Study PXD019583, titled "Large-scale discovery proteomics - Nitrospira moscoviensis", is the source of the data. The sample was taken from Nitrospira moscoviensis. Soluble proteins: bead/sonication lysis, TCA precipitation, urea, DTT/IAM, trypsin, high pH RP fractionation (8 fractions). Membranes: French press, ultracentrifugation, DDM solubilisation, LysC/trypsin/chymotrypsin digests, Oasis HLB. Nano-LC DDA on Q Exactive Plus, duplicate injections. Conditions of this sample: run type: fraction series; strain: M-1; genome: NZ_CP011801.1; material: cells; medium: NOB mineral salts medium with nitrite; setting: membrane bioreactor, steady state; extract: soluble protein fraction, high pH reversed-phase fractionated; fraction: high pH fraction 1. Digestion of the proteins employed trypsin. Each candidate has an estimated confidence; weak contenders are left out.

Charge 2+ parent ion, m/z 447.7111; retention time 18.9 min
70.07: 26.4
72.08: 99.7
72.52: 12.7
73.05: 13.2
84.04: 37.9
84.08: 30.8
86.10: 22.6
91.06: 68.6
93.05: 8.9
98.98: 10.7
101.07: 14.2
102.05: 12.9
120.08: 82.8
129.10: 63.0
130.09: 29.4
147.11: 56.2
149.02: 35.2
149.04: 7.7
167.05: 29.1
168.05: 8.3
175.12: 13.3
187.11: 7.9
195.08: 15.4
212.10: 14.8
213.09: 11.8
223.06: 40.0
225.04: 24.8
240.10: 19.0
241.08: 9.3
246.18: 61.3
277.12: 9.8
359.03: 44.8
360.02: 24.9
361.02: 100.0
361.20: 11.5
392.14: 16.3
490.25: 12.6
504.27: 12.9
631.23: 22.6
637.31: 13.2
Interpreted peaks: {"imm V": 72.08, "imm E-H2O": 84.04, "imm K-NH3": 84.08, "a1": 101.07, "imm E": 102.05, "imm F": 120.08, "y1-H2O": 129.10, "y1-NH3": 130.09, "y1": 147.11, "b2-H2O": 240.10, "b2-NH3": 241.08, "y2": 246.18, "y3": 361.20, "internal-FED": 392.14, "y4": 490.25, "b5-H2O": 631.23, "y5": 637.31}
Likeliest peptide: QEFEDVK (prob. 0.99)
Elemental formula: C39H59N9O15; Calculated mass: 893.4131 Da; Mass error: -6.0 ppm; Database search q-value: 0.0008; Source protein: Uncharacterized protein (NITMOv2_0954, A0A0K2G8V4); Protein's organism: Nitrospira moscoviensis; Observed mass: 893.408 Da